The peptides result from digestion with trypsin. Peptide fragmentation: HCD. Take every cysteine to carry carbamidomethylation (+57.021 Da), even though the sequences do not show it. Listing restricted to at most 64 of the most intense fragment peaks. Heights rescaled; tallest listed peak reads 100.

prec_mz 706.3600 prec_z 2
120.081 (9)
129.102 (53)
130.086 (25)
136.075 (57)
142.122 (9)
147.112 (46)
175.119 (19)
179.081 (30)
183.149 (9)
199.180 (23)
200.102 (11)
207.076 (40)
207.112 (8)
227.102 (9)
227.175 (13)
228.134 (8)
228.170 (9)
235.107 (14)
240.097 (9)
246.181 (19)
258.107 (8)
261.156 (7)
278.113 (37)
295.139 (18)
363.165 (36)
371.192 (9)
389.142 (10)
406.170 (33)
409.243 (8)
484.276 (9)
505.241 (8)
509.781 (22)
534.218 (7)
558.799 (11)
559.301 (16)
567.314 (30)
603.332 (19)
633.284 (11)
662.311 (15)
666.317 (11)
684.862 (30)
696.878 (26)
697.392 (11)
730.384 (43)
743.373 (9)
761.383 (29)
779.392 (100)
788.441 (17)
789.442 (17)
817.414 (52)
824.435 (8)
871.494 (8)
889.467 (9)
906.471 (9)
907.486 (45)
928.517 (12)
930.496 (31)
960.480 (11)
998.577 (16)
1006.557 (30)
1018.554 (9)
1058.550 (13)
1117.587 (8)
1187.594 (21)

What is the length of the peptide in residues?
It has 12 residues.

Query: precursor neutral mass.
1410.705 Da, where the mass equals 2 times (m/z − 1.00728).

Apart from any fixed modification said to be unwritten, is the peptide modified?
Yes, specifically carbamylation on the N-terminus.

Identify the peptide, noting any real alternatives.
* [+43.0058]-YAQVKPDGTYVK [high]

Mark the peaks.
129.102,y1-H2O+
130.086,y1-NH3+
136.075,Y immonium
147.112,y1+
179.081,a1+
200.102,AQ internal
207.076,b1+
228.134,QV internal
228.170,y2-H2O+
246.181,y2+
278.113,b2+
389.142,b3-NH3+
406.170,b3+
409.243,y3+
505.241,b4+
534.218,PDGTY internal
558.799,y10-H2O++
559.301,y10-NH3++
567.314,y5+
603.332,y11++
633.284,PDGTYV internal
730.384,b6+
761.383,y7-H2O+
779.392,y7+
889.467,y8-H2O+
907.486,y8+
1006.557,y9+
1117.587,y10-NH3+